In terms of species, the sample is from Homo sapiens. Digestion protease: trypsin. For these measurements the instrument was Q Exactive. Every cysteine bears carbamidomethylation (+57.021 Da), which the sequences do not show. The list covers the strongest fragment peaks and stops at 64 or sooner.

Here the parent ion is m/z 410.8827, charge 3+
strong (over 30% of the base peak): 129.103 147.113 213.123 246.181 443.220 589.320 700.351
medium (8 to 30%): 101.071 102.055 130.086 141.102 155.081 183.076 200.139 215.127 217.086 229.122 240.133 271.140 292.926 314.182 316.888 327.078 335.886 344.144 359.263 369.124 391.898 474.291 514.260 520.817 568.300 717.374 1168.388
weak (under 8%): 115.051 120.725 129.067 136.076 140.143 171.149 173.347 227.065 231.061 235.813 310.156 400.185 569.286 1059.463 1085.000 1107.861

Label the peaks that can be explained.
imm. Q 101.071 | imm. E 102.055 | y1-18 129.103 | y1-17 130.086 | y1 147.113 | y2 246.181 | b2 314.182 | int(DDL) 344.144 | y3 359.263 | b3 443.220 | y4 474.291 | b4 514.260 | y5 589.320 | y6-17 700.351 | y6 717.374

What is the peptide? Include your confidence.
1) AK(gg)EAQDDLVK [99%]

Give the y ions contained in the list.
y1, y2, y3, y4, y5 and y6.